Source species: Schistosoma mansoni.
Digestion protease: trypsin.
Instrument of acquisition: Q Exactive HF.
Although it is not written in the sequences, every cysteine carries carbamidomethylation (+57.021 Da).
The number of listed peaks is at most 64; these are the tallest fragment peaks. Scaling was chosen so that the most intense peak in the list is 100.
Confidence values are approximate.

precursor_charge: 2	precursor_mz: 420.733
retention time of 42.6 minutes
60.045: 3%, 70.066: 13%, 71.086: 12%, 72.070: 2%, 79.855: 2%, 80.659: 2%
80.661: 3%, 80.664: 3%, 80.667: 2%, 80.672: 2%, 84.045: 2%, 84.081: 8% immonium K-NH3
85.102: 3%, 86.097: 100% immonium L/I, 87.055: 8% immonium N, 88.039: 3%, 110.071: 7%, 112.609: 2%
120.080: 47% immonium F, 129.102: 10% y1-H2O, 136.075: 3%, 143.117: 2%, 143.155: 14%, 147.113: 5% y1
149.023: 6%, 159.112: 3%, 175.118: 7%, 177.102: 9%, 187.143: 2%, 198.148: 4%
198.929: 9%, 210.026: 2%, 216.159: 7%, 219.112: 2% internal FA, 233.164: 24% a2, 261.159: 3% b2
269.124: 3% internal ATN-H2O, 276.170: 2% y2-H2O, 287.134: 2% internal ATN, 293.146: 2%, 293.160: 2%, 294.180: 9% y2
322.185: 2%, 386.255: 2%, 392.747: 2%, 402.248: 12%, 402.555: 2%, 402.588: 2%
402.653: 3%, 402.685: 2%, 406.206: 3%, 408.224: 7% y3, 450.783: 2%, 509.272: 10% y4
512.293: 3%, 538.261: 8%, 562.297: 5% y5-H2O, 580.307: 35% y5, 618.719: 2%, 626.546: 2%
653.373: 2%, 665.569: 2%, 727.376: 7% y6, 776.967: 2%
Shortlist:
  LFATNFK [99%]
Backbone bonds with an ion: 6 of 6
Species: Schistosoma mansoni